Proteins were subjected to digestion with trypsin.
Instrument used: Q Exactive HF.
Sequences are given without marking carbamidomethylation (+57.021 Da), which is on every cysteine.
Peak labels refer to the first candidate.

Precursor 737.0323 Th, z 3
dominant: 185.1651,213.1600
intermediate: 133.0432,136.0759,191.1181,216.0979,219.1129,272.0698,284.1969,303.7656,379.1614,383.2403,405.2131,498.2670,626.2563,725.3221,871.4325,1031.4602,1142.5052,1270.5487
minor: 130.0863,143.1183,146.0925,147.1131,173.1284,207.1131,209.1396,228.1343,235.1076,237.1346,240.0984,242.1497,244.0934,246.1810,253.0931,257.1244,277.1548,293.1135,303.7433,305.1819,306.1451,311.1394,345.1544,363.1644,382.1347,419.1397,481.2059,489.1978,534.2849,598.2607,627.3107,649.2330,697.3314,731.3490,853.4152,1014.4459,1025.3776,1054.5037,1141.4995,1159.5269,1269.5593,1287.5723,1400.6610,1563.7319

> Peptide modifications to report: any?
No, there is none to report.

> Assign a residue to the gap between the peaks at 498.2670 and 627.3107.
Taking the difference yields 129.0437, in agreement with glutamate (E), residue mass 129.0426.

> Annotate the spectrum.
m/z 130.0863: y1-NH3
m/z 133.0432: imm(C(cam))
m/z 136.0759: imm(Y)
m/z 147.1131: y1
m/z 185.1651: a2
m/z 191.1181: int. AF-CO
m/z 207.1131: int. FS-CO
m/z 209.1396: int. HV-CO
m/z 213.1600: b2
m/z 216.0979: int. SQ
m/z 219.1129: int. AF
m/z 235.1076: int. FS
m/z 237.1346: int. HV
m/z 242.1497: int. LQ
m/z 246.1810: y2
m/z 253.0931: int. DH
m/z 257.1244: int. QQ
m/z 277.1548: int. YL
m/z 284.1969: b3
m/z 306.1451: int. AFS
m/z 345.1544: int. FSQ-H2O
m/z 363.1644: int. FSQ
m/z 379.1614: int. SQY
m/z 382.1347: int. EDH
m/z 383.2403: y3
m/z 405.2131: int. QYL
m/z 481.2059: int. EDHV
m/z 489.1978: int. PFED
m/z 498.2670: y4
m/z 626.2563: int. PFEDH
m/z 627.3107: y5
m/z 725.3221: int. PFEDHV
m/z 731.3490: parent-NH3³⁺
m/z 853.4152: y7-H2O
m/z 871.4325: y7
m/z 1014.4459: y8-NH3
m/z 1031.4602: y8
m/z 1141.4995: y9-H2O
m/z 1142.5052: y9-NH3
m/z 1159.5269: y9
m/z 1269.5593: y10-H2O
m/z 1270.5487: y10-NH3
m/z 1287.5723: y10
m/z 1400.6610: y11
m/z 1563.7319: y12

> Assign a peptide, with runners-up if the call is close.
- LVAFSQYLQQCPFEDHVK	99%

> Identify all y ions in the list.
y1, y2, y3, y4, y5, y7, y8, y9, y10, y11 and y12.